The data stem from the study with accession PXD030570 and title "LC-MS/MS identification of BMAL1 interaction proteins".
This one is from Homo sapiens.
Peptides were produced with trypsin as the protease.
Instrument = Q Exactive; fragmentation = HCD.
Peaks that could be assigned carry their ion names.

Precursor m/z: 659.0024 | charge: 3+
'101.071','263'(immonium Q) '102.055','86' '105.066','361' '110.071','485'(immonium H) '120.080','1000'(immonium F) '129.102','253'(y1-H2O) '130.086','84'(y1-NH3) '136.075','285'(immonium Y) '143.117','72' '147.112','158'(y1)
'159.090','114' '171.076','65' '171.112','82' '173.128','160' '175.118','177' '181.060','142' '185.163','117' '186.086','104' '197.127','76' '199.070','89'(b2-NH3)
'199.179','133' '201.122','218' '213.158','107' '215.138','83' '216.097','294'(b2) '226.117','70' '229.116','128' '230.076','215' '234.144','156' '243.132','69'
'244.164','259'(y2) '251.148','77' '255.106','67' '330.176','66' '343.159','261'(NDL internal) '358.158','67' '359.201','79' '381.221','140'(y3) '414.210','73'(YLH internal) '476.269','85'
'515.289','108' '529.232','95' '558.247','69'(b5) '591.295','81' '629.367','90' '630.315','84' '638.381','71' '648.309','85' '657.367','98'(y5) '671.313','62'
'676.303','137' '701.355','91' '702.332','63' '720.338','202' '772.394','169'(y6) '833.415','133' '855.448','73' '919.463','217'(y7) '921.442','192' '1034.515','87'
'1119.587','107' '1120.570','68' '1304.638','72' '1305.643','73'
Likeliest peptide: SQNDLIGQSLFDYLHPK - secure, 99%
Modified residues: none | Formula: C89H135N23O28 | Calculated monoisotopic mass: 1973.9847 Da | Precursor error: +0.3 ppm | Matched intensity: 45% | Cleavages seen: 8 of 16 | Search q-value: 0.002 | Species: Homo sapiens | Measured neutral mass: 1973.985 Da | Cleavage: one end was not made by the enzyme